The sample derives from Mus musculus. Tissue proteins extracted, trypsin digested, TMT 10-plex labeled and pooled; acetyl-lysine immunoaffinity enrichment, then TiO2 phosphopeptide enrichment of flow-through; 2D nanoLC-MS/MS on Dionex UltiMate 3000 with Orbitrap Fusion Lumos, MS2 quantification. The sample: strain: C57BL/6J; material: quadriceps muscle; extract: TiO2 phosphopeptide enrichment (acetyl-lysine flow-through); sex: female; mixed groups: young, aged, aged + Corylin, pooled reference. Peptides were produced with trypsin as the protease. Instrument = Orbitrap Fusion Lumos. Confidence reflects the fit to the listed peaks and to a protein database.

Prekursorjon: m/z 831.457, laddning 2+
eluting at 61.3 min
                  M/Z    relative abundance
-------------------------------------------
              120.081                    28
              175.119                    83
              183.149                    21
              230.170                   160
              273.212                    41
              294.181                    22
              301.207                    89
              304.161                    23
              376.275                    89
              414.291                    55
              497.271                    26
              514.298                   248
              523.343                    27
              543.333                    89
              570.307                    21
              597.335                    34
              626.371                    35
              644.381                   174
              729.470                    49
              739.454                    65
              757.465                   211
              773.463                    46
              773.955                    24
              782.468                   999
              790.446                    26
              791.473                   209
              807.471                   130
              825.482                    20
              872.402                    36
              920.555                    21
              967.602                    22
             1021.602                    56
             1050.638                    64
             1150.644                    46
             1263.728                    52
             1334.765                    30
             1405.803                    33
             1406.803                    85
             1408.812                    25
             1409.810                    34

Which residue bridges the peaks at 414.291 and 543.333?
The step is 129.042; glutamate (E) has residue mass 129.043 and matches it.

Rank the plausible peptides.
(tmt)-ALETIPIT(ph)PIER, 99%

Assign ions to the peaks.
- 175.119: y1+
- 230.170: cleaved tag
- 273.212: a1+
- 301.207: b1+
- 304.161: y2+
- 414.291: b2+
- 497.271: y4-NH3+
- 514.298: y4+
- 543.333: b3+
- 597.335: y5-H3PO4+
- 626.371: b4-H2O+
- 644.381: b4+
- 729.470: a5+
- 739.454: b5-H2O+
- 757.465: b5+
- 782.468: precursor-H3PO4++
- 807.471: y7-H3PO4+
- 920.555: y8-H3PO4+
- 967.602: b7+
- 1021.602: y9-H3PO4+
- 1050.638: b8-H3PO4+
- 1150.644: y10-H3PO4+
- 1263.728: y11-H3PO4+